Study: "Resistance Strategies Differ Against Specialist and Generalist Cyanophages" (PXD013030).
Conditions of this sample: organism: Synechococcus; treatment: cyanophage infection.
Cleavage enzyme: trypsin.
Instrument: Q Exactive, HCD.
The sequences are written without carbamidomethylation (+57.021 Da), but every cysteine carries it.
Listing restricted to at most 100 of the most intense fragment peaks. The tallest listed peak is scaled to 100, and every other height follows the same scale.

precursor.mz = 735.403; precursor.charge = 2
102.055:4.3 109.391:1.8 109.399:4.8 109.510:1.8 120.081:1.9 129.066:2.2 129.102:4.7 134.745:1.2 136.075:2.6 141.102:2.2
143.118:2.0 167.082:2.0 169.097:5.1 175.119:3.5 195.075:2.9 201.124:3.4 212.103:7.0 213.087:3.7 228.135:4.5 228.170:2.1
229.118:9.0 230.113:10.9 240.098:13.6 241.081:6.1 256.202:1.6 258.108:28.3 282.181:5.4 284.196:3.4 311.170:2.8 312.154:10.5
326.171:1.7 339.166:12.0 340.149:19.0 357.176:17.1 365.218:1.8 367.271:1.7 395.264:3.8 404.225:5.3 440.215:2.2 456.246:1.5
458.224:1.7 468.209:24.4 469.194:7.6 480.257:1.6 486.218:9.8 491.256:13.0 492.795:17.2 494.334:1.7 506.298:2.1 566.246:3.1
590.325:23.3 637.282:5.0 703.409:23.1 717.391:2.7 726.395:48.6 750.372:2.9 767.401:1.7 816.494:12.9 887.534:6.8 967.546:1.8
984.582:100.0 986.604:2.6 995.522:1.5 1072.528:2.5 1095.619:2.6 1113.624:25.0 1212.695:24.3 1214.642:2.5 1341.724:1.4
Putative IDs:
1. QEVEPALIVSGATR (99%)
Modified residues: none
Molecular formula: C63H108N18O22
Calculated mass: 1468.7886 Da
Bonds covered: 11 of 13
Neutral mass: 1468.791 Da
Assignments: Imm-E at 102.055; internal-GA at 129.066; internal-PA-CO at 141.102; internal-PA at 169.097; y1+ at 175.119; internal-EV-CO at 201.124; internal-EV at 229.118; a2+ at 230.113; b2-H2O+ at 240.098; b2-NH3+ at 241.081; b2+ at 258.108; internal-PAL at 282.181; internal-VEP at 326.171; b3-H2O+ at 339.166; b3-NH3+ at 340.149; b3+ at 357.176; internal-PALI at 395.264; y4+ at 404.225; a4+ at 458.224; b4-H2O+ at 468.209; b4-NH3+ at 469.194; b4+ at 486.218; y5+ at 491.256; y10++ at 492.795; internal-PALIV at 494.334; b5-NH3+ at 566.246; y6+ at 590.325; b6-NH3+ at 637.282; y7+ at 703.409; precursor-H2O++ at 726.395; b7-NH3+ at 750.372; y8+ at 816.494; y9+ at 887.534; y10+ at 984.582; y11-H2O+ at 1095.619; y11+ at 1113.624; y12+ at 1212.695; y13+ at 1341.724